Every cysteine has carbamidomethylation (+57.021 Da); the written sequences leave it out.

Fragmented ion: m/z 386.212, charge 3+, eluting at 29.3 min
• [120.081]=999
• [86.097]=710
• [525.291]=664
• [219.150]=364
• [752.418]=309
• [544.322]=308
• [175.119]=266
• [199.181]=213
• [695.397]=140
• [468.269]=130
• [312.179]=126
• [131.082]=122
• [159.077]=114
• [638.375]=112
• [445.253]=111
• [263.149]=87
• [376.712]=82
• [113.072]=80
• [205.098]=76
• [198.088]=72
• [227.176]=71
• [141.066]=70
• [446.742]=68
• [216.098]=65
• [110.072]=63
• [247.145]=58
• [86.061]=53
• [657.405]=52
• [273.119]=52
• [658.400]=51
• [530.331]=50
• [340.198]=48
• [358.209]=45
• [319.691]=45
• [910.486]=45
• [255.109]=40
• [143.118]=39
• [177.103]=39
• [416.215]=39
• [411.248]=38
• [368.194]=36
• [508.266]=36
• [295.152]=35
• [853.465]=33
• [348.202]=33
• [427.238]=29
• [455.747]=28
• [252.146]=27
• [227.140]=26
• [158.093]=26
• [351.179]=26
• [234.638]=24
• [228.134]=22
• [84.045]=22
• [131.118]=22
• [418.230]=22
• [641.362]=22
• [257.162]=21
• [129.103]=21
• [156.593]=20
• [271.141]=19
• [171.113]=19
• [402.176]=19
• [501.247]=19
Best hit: VFGTGGLGGVHR
ID confidence: 99%
Mods: none; Calculated monoisotopic mass: 1155.6149 Da; Matched intensity: 79%; Bonds covered: 10 of 11; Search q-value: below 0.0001; Species: Gibberella zeae; Measured neutral mass: 1155.614 Da; Stretches of unproven order: V1-F2
Fragment assignments: 86.097 L/I immonium, 110.072 H immonium, 120.081 F immonium, 131.082 internal-GT-CO, 141.066 internal-GT-H2O, 143.118 internal-GL-CO, 156.593 y2^2, 158.093 y1-NH3, 159.077 internal-GT, 171.113 internal-GL, 175.119 y1, 177.103 internal-FG-CO, 198.088 internal-GTG-H2O, 205.098 internal-FG, 216.098 internal-GTG, 219.150 a2, 228.134 internal-GGL, 234.638 y4^2, 247.145 b2, 263.149 y5^2, 273.119 internal-GTGG, 295.152 y2-NH3, 312.179 y2, 319.691 y6^2, 348.202 y7^2, 351.179 internal-GGVH, 376.712 y8^2, 411.248 y3, 418.230 y9-H2O^2, 427.238 y9^2, 446.742 y10-H2O^2, 455.747 y10^2, 468.269 y4, 501.247 b6-H2O, 508.266 y5-NH3, 525.291 y5, 638.375 y6, 695.397 y7, 752.418 y8, 853.465 y9, 910.486 y10

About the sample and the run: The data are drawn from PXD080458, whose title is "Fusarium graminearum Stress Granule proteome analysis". The sample material stems from Fusarium graminearum. Sample conditions: extract: stress granule-enriched fraction. Digestion was done with trypsin. The instrument was Q Exactive.